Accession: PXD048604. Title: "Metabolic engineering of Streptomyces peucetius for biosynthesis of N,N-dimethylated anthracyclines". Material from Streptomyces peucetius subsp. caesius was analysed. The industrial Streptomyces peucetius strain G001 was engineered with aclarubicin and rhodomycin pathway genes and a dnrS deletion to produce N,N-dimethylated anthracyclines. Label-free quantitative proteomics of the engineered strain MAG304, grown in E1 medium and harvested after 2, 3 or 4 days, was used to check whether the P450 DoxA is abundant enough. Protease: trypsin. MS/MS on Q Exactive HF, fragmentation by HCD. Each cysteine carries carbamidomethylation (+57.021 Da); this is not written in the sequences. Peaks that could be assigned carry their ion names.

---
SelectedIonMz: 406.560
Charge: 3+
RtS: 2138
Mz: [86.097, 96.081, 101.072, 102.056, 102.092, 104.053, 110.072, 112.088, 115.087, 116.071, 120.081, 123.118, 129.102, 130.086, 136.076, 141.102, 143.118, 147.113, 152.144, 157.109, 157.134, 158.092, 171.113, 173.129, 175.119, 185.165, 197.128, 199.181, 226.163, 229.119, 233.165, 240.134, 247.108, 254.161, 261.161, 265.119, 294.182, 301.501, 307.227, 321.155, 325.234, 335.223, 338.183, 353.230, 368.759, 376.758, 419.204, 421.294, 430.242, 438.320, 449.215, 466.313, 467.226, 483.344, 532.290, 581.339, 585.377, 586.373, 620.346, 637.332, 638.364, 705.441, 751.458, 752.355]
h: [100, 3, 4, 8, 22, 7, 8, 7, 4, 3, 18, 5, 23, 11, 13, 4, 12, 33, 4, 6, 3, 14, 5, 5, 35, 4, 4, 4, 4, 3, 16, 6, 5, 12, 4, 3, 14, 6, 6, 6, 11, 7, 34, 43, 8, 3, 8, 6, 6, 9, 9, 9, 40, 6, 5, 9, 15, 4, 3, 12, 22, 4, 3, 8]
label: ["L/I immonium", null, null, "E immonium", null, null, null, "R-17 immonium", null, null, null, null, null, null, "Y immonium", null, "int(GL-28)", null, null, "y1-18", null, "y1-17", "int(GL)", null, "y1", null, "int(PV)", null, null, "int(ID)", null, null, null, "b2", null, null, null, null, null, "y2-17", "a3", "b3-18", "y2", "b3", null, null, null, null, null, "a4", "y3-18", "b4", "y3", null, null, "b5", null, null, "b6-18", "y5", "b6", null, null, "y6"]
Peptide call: RPVIDGLEYR
Estimated probability: 0.99
Chemical formula: C54H88N16O16
Calculated mass: 1216.6564 Da
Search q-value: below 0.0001
From protein: Succinyl-diaminopimelate desuccinylase (dapE, A0ABY6IBW5)
Location: 212-221
Protein's organism: Streptomyces peucetius